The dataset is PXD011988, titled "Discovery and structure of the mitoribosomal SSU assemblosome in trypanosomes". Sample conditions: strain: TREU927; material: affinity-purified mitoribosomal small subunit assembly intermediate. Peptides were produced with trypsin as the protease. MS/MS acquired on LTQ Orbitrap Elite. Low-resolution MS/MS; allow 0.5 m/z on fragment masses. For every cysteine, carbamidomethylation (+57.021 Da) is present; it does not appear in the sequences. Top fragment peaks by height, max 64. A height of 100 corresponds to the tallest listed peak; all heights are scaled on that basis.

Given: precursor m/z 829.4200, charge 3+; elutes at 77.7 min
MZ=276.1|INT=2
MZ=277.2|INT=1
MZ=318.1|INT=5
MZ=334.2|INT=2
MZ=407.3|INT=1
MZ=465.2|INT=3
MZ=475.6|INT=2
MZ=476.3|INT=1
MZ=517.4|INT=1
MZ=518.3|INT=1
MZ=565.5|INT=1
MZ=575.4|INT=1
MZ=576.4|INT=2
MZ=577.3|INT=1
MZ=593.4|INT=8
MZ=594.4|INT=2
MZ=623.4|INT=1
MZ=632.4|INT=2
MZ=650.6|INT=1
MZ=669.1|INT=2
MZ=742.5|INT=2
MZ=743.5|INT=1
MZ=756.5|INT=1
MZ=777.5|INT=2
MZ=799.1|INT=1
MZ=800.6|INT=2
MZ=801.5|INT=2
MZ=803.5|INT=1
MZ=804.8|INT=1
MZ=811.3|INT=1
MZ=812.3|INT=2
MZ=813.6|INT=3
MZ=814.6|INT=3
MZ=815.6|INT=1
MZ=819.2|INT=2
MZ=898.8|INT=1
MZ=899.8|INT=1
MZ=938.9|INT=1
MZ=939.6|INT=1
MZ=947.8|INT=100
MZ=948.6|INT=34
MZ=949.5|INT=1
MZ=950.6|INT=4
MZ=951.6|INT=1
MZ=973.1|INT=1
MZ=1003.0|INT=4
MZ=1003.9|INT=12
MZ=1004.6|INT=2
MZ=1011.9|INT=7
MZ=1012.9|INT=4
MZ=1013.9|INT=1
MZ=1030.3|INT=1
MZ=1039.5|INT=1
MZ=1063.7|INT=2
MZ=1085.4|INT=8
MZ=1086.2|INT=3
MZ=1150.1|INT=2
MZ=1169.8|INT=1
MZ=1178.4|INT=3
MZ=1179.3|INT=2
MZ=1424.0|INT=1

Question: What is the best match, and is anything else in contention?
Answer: MGEFQPEDYINVLHALNTLGPK
Confidence in the match: very strong, 99%

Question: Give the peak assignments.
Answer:
ion	m/z
y8	813.6
y9	950.6
y10	1063.7
y17++	947.8
y18++	1011.9
y19++	1085.4
y20++	1150.1
y21++	1178.4
b3	318.1
b4	465.2
b5	593.4
b7	819.2
b5-NH3	576.4
b5 iso1	594.4
y9 iso1	951.6

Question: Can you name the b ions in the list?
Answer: b3, b4, b5 and b7.

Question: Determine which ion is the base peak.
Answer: m/z 947.8 represents y17++, namely the last 17 residues (PEDYINVLHALNTLGPK), charge 2+.